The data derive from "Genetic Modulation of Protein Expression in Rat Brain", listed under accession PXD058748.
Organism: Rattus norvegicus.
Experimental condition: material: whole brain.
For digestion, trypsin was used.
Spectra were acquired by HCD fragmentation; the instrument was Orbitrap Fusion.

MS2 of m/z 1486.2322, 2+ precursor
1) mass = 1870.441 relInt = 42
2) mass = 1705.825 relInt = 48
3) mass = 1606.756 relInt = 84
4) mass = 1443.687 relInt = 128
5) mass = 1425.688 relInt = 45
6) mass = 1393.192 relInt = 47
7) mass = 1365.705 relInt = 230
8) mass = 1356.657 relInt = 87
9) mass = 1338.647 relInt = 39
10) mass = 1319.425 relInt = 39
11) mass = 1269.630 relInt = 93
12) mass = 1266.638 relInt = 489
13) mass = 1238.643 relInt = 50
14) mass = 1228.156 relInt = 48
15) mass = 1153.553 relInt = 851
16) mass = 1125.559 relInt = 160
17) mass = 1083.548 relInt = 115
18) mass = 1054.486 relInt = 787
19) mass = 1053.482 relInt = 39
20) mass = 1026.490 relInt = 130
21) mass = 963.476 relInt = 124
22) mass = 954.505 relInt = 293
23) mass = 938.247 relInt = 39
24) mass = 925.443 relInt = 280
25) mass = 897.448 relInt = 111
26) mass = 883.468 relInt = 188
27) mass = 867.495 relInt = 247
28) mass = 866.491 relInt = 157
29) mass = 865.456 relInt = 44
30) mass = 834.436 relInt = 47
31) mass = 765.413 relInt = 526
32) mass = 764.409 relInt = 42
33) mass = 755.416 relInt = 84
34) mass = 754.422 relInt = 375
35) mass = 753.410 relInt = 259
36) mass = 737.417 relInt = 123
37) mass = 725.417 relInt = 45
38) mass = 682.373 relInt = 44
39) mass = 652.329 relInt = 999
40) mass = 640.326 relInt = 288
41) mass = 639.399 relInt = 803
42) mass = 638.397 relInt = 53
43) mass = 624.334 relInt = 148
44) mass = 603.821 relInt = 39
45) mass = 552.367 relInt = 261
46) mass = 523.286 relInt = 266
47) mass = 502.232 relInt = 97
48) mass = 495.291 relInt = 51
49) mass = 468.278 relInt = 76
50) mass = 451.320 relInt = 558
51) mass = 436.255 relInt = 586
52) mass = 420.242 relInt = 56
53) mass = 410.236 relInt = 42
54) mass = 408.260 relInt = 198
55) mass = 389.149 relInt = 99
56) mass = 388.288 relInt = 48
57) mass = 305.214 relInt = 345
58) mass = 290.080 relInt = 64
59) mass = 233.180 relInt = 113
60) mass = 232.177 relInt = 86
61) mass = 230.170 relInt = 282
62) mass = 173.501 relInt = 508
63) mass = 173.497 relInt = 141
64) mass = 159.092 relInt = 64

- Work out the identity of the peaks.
  652.329: b3+; 1153.553: b7+; 639.399: y3+; 1054.486: b6+; 436.255: b1+; 451.320: y1+; 765.413: b4+; 1266.638: b8+; 754.422: y4+; 305.214: cleaved tag; 954.505: y6+; 925.443: b5+; 523.286: b2+; 552.367: y2+; 1365.705: b9+; 408.260: a1+; 883.468: y5+; 1125.559: a7+; 624.334: a3+; 1026.490: a6+; 1443.687: y10+; 737.417: a4+; 1083.548: y7+; 897.448: a5+; 389.149: int(C[Carbamidomethyl]EV); 502.232: int(IC[Carbamidomethyl]EV); 1269.630: y8+; 1356.657: y9+; 1606.756: y11+; 290.080: int(C[Carbamidomethyl]E); 159.092: imm. W; 495.291: a2+; 1238.643: a8+; 1705.825: y12+; 1425.688: y10-H2O+; 865.456: y5-H2O+; 1338.647: y9-H2O+

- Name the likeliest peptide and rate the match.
  [TMTpro]-MSEIC[Carbamidomethyl]EVLVYSSWEAEDSTK[TMTpro]
Estimated probability: 99%
Also possible: none in contention

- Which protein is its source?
  NADH dehydrogenase [ubiquinone] 1 alpha subcomplex subunit 10, mitochondrial (Ndufa10, Q561S0), residues 249 to 268 (shared; other genes: 1).

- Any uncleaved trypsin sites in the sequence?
  No, none.